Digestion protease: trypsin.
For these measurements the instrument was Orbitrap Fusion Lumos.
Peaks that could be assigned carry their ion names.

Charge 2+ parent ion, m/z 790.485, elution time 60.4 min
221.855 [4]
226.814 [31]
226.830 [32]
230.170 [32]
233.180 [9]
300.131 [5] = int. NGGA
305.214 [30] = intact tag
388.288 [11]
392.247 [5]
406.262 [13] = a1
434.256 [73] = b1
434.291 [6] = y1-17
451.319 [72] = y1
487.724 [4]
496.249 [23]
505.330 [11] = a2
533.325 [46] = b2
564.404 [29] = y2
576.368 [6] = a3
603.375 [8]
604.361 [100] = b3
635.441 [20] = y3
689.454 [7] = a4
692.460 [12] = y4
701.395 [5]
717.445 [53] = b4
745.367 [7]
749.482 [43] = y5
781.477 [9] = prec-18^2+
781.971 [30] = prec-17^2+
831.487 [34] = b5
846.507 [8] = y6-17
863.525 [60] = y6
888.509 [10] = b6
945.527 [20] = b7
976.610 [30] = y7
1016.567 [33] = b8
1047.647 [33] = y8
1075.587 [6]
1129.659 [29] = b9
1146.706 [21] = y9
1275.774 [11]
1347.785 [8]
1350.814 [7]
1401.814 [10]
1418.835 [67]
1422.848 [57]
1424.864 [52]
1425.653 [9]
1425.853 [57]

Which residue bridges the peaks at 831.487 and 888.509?
The two peaks differ by 57.022; this matches glycine (G), residue mass 57.021.

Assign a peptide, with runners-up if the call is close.
[+304.2071]-EVAINGGALK[+304.2071]
P(correct): 99%

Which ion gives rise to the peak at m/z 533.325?
You are looking at b2 at m/z 533.325, which corresponds to the first 2 residues (EV), charge 1+.

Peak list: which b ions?
b1, b2, b3, b4, b5, b6, b7, b8 and b9.